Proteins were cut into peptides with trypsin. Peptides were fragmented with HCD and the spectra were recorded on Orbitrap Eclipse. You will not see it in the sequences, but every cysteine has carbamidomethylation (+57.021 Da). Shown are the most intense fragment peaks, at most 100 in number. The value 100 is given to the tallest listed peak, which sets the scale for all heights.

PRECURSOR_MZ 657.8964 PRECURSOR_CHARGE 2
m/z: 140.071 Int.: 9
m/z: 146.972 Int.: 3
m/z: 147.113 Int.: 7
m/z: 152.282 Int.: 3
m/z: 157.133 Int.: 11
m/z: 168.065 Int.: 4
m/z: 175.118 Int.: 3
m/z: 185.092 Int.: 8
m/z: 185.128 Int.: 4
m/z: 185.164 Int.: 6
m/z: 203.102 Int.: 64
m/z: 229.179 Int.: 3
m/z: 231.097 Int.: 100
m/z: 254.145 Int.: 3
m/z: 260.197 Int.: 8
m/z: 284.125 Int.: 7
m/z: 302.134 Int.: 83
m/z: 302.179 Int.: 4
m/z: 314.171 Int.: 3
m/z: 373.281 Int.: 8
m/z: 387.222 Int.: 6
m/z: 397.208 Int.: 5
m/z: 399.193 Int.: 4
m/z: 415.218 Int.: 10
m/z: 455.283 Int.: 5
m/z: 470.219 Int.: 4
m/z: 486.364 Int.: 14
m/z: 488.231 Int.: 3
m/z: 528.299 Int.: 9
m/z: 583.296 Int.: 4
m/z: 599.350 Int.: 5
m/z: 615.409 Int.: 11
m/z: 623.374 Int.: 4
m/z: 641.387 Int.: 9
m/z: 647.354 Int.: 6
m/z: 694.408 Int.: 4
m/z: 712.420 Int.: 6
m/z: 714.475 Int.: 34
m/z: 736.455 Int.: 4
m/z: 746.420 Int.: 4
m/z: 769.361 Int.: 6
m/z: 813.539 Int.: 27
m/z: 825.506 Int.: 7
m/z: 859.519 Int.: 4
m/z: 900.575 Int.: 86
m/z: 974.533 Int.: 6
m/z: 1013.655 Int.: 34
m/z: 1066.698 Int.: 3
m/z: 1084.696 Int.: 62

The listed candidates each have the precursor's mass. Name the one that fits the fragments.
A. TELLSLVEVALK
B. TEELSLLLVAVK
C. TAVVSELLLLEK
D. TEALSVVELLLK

Chosen: D (TEALSVVELLLK).

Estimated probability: 99%
Fragment annotation:
y1	147.113
y2	260.197
y3	373.281
y4	486.364
y5	615.409
y6	714.475
y7	813.539
y8	900.575
y9	1013.655
y10	1084.696
b2	231.097
b3	302.134
b4	415.218
b3-H2O	284.125
b4-H2O	397.208
a2	203.102
a4	387.222
internal AL-CO	157.133
internal AL	185.128
internal EAL	314.171
internal VELL	455.283